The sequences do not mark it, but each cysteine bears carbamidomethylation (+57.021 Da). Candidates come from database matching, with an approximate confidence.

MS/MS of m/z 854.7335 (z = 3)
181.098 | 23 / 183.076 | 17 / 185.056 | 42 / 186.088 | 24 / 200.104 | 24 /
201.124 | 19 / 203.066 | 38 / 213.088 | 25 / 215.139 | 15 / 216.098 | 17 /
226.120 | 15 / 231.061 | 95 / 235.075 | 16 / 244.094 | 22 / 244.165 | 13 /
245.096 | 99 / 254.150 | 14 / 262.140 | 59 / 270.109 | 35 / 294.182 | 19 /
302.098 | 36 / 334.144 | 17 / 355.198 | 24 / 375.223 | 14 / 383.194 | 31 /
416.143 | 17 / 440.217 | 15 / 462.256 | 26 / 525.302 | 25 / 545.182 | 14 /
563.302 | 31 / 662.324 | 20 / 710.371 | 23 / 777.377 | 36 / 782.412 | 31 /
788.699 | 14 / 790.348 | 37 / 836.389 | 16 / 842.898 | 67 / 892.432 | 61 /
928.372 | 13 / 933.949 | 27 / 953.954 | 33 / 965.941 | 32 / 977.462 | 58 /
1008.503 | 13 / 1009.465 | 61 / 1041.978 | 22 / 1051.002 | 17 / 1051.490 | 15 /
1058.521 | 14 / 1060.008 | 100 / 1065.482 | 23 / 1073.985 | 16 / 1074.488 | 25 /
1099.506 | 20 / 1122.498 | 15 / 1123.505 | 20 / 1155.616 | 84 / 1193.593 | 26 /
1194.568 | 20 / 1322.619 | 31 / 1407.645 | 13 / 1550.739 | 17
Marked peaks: 294.182 [y2 +FK], 383.194 [y6++], 440.217 [y7++ +N], 1193.593 [y11], 1322.619 [y12 +E], 1550.739 [y14 +DI], 953.954 [y18++], 1060.008 [y20++ +PD], 200.104 [b2 +AQ], 1051.002 [y20-H2O++], 1051.490 [y20-NH3++], 183.076 [b2-NH3]
Hits:
#1 AQPM[Oxidation]PDGLADDIEGGTVNARDEFK: 0.80
#2 AQP[Oxidation]MPDGLADDIEGGTVNARDEFK: 0.10
Too few site-determining ions to place the modification firmly.
Source protein: Elongation factor 2 (eef-2, P29691)
Organism: Caenorhabditis elegans
Measured neutral mass: 2561.179 Da

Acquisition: The study covers Caenorhabditis elegans and Homo sapiens. The enzyme used for digestion was trypsin. MS2 spectra: HCD, acquired on Q Exactive HF.